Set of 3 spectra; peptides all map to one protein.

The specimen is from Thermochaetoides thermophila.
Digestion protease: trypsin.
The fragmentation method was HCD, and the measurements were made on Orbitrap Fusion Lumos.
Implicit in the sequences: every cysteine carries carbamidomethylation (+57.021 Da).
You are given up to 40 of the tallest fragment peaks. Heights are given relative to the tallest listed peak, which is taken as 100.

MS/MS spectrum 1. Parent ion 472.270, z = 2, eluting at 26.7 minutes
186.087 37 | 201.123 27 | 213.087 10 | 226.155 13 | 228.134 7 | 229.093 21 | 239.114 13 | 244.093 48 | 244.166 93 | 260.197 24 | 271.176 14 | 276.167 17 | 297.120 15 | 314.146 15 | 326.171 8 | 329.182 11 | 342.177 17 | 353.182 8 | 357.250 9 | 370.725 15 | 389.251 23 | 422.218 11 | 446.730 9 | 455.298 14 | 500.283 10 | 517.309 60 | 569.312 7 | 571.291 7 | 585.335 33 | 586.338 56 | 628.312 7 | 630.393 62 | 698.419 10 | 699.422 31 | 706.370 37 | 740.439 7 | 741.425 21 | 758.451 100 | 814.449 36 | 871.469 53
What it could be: {"GQQIQLTR": "99%"}
Assigned peaks: 276.17 (y2+), 389.25 (y3+), 517.31 (y4+), 630.39 (y5+), 758.45 (y6+), 186.09 (b2+), 314.15 (b3+), 500.28 (y4-NH3+), 740.44 (y6-H2O+), 741.43 (y6-NH3+), 370.73 (y6-H2O++), 297.12 (b3-NH3+)
Probably co-isolated: AGDINNLPK (2+), giving 244.09 (b3+), 244.17 (y2+), 357.25 (y3+), 585.34 (y5+), 698.42 (y6+)

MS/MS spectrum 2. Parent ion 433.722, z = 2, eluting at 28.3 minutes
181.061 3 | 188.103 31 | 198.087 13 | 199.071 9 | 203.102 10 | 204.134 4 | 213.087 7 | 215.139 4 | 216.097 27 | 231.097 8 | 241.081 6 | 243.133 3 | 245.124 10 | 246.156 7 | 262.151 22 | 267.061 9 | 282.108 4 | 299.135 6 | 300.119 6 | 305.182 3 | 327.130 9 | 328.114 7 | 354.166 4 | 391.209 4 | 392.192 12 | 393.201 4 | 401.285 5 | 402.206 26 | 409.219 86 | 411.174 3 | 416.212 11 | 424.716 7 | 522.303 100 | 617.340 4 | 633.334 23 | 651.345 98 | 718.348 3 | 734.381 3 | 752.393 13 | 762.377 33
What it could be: {"NTEIFSR": "99%"}
Assigned peaks: 262.15 (y2+), 409.22 (y3+), 522.30 (y4+), 651.35 (y5+), 752.39 (y6+), 216.10 (b2+), 245.12 (y2-NH3+), 391.21 (y3-H2O+), 392.19 (y3-NH3+), 633.33 (y5-H2O+), 734.38 (y6-H2O+), 198.09 (b2-H2O+), 199.07 (b2-NH3+), 327.13 (b3-H2O+), 328.11 (b3-NH3+), 188.10 (a2+), 424.72 (parent-H2O++), 203.10 (internal TE-CO), 213.09 (internal TE-H2O), 215.14 (internal EI-CO), 231.10 (internal TE), 243.13 (internal EI)

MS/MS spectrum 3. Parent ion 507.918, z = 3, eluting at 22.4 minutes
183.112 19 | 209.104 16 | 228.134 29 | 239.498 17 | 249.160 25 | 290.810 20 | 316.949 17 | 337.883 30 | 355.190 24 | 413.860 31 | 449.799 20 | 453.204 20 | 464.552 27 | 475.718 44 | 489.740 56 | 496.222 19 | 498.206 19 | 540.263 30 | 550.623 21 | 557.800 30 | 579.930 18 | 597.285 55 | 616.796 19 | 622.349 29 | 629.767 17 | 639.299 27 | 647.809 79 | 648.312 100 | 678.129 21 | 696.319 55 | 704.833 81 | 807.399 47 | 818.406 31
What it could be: {"INTNTPGDSQYRR": "99%"}
Assigned peaks: 355.19 (y5++), 489.74 (y8++), 540.26 (y9++), 597.29 (y10++), 647.81 (y11++), 704.83 (y12++), 228.13 (b2+), 639.30 (y11-NH3++), 696.32 (y12-NH3++), 648.31 (y11++ 13C)

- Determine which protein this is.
  Phospholipase (CTHT_0038480, G0S8L2, Chaetomium thermophilum).

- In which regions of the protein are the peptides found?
  GQQIQLTR (422-429), INTNTPGDSQYRR (568-580), NTEIFSR (755-761).

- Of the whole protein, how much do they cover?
  The sequence coverage is 28 of 862 residues, equal to 3%.